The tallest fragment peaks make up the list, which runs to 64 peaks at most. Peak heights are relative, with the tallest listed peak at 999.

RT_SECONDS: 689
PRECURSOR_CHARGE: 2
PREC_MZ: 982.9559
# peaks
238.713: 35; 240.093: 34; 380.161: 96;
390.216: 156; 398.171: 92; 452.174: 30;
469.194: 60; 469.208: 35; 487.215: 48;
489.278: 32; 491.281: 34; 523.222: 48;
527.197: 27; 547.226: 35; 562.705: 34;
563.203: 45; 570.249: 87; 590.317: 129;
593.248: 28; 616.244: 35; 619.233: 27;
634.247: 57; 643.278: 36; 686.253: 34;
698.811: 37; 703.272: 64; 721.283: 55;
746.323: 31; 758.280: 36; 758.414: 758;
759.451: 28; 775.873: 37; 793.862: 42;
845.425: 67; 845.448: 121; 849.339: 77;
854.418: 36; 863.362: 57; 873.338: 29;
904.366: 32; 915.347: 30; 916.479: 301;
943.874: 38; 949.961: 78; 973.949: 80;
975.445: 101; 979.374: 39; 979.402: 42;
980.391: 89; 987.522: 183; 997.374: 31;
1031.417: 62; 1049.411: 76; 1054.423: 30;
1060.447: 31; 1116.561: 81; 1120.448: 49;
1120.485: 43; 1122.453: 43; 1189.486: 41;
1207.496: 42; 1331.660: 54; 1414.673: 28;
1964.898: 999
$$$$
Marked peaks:
- 390.22: y_3+
- 489.28: y_4+
- 590.32: y_5+
- 758.41: y_7+
- 845.45: y_8+
- 916.48: y_9+
- 987.52: y_10+
- 1116.56: y_11+
- 1331.66: y_13+
- 854.42: y_17++
- 487.22: b_5+
- 634.25: b_6+
- 721.28: b_7+
- 849.34: b_8+
- 1049.41: b_10+
- 1120.45: b_11+
- 1207.50: b_12+
- 398.17: b_4-H2O+
- 469.21: b_5-H2O+
- 570.25: b_6-CH4SO+
- 616.24: b_6-H2O+
- 703.27: b_7-H2O+
- 1031.42: b_10-H2O+
- 1189.49: b_12-H2O+
- 973.95: parent-H2O++
- 1964.90: parent+
Rank 1: EQSAAM[Oxidation]SQEAASPATVQSR
Match confidence: 0.99
Elemental formula: C77H129N25O33S
Precursor mass error: +3.4 ppm
Neutral mass: 1963.897 Da
Stretches of unproven order: E1-Q2, S3-A5, P13-A14, Q17-R19

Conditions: Proteins were proteolysed with trypsin. Instrument of acquisition: Q Exactive.